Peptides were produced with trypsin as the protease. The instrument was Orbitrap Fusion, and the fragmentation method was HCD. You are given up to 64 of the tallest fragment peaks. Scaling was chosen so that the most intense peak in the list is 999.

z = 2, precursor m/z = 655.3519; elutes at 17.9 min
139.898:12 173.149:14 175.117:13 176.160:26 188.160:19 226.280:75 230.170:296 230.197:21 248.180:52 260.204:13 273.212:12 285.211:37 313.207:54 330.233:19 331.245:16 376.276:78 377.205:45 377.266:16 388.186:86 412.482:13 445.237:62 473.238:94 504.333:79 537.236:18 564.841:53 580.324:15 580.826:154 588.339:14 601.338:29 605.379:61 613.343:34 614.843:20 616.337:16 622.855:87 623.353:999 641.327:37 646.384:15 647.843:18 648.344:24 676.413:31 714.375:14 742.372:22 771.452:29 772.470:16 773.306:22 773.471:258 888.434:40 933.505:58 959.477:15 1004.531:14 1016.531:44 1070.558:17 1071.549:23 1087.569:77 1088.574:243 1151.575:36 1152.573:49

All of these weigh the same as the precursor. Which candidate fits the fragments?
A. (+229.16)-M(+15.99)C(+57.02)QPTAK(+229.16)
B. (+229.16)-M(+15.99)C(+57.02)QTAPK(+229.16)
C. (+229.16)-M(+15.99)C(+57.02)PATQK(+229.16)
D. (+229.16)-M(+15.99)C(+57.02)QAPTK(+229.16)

Option C: (+229.16)-M(+15.99)C(+57.02)PATQK(+229.16).

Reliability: very strong, 99%
What each peak is: tag ion (230.170); y1 (376.276); b1 (377.205); b2-CH4SO (473.238); y2 (504.333); b2 (537.236); y3 (605.379); precursor-CH4SO²⁺ (623.353); b4-CH4SO (641.327); y4 (676.413); b5-CH4SO (742.372); y5 (773.471); y6 (933.505)